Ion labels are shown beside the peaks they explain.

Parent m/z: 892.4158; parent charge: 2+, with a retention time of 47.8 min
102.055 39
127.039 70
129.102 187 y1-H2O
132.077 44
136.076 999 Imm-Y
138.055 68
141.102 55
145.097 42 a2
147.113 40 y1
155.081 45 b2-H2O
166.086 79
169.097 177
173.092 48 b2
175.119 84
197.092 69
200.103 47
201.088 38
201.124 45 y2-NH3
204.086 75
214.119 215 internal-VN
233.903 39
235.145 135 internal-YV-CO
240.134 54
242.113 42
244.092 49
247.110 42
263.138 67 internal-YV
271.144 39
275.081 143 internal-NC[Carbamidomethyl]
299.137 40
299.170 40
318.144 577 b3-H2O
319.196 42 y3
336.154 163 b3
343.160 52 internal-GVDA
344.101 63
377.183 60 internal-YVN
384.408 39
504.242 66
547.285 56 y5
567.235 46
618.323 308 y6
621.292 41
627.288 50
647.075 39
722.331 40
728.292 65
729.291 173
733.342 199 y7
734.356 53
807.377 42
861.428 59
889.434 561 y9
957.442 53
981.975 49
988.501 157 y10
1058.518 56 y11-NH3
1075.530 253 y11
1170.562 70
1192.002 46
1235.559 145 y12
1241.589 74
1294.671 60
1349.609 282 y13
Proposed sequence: ATYVNC[Carbamidomethyl]SVGVDANNTAK
Estimated probability: 0.99
Formula: C73H118N22O28S; Calculated mass: 1782.8207 Da; Precursor neutral mass: 1782.817 Da

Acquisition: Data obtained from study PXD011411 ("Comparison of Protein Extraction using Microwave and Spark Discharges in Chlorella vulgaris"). The specimen is from Chlorella vulgaris. Recorded for this sample: material: whole cells; treatment: spark discharge; extract: pellet; time: directly processed. Digest: trypsin. For these measurements the instrument was Q Exactive and fragmentation was done by HCD.